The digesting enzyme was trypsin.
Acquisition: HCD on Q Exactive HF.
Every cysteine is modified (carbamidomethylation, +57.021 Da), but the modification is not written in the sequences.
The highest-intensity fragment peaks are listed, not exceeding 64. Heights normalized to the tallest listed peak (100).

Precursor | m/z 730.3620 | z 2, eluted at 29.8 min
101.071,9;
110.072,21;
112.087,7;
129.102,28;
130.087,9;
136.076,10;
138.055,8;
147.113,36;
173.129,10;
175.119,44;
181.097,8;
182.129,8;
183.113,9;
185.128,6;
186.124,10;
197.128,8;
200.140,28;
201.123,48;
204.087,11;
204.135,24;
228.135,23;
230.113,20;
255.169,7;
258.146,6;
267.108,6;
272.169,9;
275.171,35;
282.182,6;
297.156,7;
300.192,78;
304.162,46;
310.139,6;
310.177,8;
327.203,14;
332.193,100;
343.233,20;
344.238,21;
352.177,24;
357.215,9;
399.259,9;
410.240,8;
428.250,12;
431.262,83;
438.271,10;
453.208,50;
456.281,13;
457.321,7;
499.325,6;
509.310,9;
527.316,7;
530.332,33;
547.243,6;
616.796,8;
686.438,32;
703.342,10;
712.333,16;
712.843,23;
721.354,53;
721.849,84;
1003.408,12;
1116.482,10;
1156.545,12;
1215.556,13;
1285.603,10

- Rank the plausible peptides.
  1) QVVLDSDRNEER (confidence 99%)

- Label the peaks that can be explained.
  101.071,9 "a1";
110.072,21 "n/a";
112.087,7 "imm(R-NH3)";
129.102,28 "n/a";
130.087,9 "n/a";
136.076,10 "n/a";
138.055,8 "n/a";
147.113,36 "n/a";
173.129,10 "n/a";
175.119,44 "y1";
181.097,8 "n/a";
182.129,8 "n/a";
183.113,9 "n/a";
185.128,6 "n/a";
186.124,10 "n/a";
197.128,8 "n/a";
200.140,28 "a2";
201.123,48 "n/a";
204.087,11 "n/a";
204.135,24 "n/a";
228.135,23 "b2";
230.113,20 "n/a";
255.169,7 "n/a";
258.146,6 "n/a";
267.108,6 "n/a";
272.169,9 "n/a";
275.171,35 "n/a";
282.182,6 "n/a";
297.156,7 "n/a";
300.192,78 "n/a";
304.162,46 "y2";
310.139,6 "n/a";
310.177,8 "b3-NH3";
327.203,14 "b3";
332.193,100 "n/a";
343.233,20 "n/a";
344.238,21 "n/a";
352.177,24 "n/a";
357.215,9 "n/a";
399.259,9 "n/a";
410.240,8 "n/a";
428.250,12 "n/a";
431.262,83 "n/a";
438.271,10 "n/a";
453.208,50 "y7++";
456.281,13 "n/a";
457.321,7 "n/a";
499.325,6 "n/a";
509.310,9 "n/a";
527.316,7 "n/a";
530.332,33 "n/a";
547.243,6 "y4";
616.796,8 "y10++";
686.438,32 "n/a";
703.342,10 "y5";
712.333,16 "n/a";
712.843,23 "n/a";
721.354,53 "precursor-H2O++";
721.849,84 "precursor-NH3++";
1003.408,12 "y8-NH3";
1116.482,10 "y9-NH3";
1156.545,12 "n/a";
1215.556,13 "y10-NH3";
1285.603,10 "b11"

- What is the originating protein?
  MATH domain-containing protein (pqn-87, G2HK03, Caenorhabditis elegans), residues 821 to 832.